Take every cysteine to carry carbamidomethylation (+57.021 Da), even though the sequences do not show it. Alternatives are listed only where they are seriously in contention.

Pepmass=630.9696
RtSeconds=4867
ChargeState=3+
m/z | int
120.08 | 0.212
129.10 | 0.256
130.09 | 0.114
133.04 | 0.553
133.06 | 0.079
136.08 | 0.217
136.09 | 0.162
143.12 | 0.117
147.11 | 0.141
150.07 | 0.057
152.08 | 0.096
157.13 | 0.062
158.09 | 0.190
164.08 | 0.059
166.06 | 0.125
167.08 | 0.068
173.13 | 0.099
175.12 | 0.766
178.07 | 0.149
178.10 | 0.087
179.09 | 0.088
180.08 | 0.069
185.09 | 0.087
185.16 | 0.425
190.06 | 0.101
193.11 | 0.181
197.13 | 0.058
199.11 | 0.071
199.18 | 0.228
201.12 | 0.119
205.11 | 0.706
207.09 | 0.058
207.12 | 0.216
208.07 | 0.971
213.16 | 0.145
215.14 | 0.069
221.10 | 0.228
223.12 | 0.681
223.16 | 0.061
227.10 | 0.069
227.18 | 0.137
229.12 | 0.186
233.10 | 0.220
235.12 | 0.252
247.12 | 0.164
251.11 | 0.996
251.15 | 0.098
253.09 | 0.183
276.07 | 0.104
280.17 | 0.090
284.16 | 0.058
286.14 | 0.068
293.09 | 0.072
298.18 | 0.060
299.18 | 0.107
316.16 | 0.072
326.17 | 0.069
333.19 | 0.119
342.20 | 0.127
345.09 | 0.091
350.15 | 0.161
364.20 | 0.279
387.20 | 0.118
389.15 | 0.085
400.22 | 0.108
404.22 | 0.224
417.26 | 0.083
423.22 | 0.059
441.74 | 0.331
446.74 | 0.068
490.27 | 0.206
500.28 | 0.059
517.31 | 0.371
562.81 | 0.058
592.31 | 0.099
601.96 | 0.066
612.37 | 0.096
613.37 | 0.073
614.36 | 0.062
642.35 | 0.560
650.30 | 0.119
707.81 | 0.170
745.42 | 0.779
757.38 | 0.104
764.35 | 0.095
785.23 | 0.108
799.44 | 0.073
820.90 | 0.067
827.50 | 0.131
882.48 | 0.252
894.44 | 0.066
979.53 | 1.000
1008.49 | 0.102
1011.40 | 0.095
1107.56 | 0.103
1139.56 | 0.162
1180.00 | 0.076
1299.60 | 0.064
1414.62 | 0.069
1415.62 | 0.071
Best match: [Delta:H(2)C(2)]-SHLLDCCPHDILAGTR [90%]
Modifications: an acetaldehyde adduct on the N-terminus; Monoisotopic mass: 1889.8876 Da; Matched intensity: 55%; Cleavages seen: 12 of 15; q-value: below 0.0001; Species: Homo sapiens; Order not shown by the fragments: S1-H2, D10-I11, G14-T15
Matched peaks:
- y9, 979.53
- b2, 251.11
- y7, 745.42
- y1, 175.12
- a2, 223.12
- imm(C(cam)), 133.04
- y5, 517.31
- y8 2+, 441.74
- b3, 364.20
- int PH, 235.12
- y8, 882.48
- int LL-CO, 199.18
- y4, 404.22
- b2-H2O, 233.10
- int PH-CO, 207.12
- y9 2+, 490.27
- y1-NH3, 158.09
- int LD, 229.12
- int HD, 253.09
- y12 2+, 707.81
- y10, 1139.56
- int PHD, 350.15
- int LL, 227.18
- int LLD, 342.20
- y3, 333.19
- y11 2+, 650.30
- int LD-CO, 201.12
- y4-NH3, 387.20
- int DC, 276.07
- b5, 592.31
- int HL, 251.15
- y13 2+, 764.35
- int LDC, 389.15
- y6-NH3, 613.37
- y3-NH3, 316.16
- y12 M+1, 1415.62
- y12, 1414.62
- y14 2+, 820.90
- y11, 1299.60
- int HL-CO, 223.16
- y5-NH3, 500.28

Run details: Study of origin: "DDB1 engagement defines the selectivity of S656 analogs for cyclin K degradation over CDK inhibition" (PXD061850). Organism(s): Homo sapiens. Proteolytic enzyme: trypsin. Instrument = Q Exactive HF; fragmentation = HCD.